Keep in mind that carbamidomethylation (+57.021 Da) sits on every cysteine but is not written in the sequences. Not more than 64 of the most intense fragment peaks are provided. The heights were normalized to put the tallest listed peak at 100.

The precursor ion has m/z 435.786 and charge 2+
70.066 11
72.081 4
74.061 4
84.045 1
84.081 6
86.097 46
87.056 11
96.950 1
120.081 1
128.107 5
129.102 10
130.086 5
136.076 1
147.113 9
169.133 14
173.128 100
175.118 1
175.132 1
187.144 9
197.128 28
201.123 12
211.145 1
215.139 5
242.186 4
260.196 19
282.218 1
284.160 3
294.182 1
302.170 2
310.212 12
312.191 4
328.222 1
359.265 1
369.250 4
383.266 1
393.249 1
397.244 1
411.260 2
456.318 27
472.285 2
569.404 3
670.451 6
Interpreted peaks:
mz,ion
147.11,y1 +K
260.20,y2 +L
359.27,y3 +V
456.32,y4 +P
569.40,y5 +L
670.45,y6 +T
201.12,b2 +SL
302.17,b3 +T
129.10,y1-H2O
130.09,y1-NH3
242.19,y2-H2O
383.27,y7-H2O++
284.16,b3-H2O
397.24,b4-H2O
173.13,a2
169.13,internal PV-CO
187.14,internal LT-CO
197.13,internal PV
211.15,internal LP
215.14,internal LT
294.18,internal TLP-H2O
310.21,internal LPV
312.19,internal TLP
328.22,internal LTL
411.26,internal TLPV
70.07,imm P
72.08,imm V
74.06,imm T
84.08,imm K-NH3
86.10,imm L/I
Best candidate: SLTLPVLK (99%)
Elemental formula: C41H75N9O11
Matched intensity: 92%
Backbone bonds with an ion: 6 of 7
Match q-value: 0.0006
Measured neutral mass: 869.557 Da
Order not shown by the fragments: S1-L2

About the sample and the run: Peptides were produced with trypsin as the protease. Fragmentation was carried out by HCD.